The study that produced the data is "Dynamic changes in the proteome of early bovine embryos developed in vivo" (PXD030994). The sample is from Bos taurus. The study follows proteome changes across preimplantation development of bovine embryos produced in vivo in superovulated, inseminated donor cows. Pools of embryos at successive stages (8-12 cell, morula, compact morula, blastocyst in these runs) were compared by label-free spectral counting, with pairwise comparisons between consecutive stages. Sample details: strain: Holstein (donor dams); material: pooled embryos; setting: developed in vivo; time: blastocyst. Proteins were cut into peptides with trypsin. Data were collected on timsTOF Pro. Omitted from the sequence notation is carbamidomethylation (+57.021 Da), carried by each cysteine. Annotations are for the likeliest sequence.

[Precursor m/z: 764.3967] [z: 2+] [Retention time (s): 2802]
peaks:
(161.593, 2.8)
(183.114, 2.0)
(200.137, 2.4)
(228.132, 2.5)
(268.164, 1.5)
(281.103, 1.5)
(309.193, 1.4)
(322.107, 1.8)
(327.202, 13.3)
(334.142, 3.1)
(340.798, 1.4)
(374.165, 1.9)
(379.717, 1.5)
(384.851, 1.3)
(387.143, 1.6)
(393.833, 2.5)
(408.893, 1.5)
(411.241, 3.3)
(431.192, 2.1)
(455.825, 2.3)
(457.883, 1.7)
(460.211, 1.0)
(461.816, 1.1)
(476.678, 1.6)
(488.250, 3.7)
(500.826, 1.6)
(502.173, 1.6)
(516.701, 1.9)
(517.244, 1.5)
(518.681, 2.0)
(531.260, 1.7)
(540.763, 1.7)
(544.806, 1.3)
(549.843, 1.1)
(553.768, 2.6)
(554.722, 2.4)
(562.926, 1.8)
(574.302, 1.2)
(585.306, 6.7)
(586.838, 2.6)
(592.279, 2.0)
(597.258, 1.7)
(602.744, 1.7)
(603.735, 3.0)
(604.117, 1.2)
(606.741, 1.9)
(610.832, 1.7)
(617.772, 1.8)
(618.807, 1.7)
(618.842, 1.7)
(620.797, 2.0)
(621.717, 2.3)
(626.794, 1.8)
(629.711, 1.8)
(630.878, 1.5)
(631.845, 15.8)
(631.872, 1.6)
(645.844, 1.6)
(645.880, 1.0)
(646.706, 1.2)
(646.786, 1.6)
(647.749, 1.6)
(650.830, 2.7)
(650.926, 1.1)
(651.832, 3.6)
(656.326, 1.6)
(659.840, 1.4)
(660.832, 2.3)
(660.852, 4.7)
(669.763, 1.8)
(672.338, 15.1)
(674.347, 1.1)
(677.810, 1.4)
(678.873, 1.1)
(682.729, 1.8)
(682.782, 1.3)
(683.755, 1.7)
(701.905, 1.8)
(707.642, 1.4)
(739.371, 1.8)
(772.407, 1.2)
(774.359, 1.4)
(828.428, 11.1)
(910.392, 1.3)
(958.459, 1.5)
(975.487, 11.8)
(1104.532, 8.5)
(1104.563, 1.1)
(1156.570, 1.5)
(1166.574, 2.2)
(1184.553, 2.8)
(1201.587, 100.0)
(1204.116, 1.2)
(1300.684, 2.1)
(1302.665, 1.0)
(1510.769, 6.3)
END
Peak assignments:
200.137: a2
228.132: b2
309.193: b3-H2O
327.202: b3
411.241: y3
431.192: int(PEFG)
488.250: y9++
585.306: y5
618.807: b12-H2O++
650.830: y12++
672.338: y6
739.371: b7-H2O
828.428: y8
958.459: y9-NH3
975.487: y9
1104.532: y10
1184.553: y11-NH3
1201.587: y11
Ranking:
1) NLVPEFGVSSSHVR [0.99]
Formula: C67H106N20O21; Precursor error: -3.5 ppm; Share of listed intensity explained: 55%; Cleavages seen: 8 of 13; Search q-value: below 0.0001; Observed mass: 1526.779 Da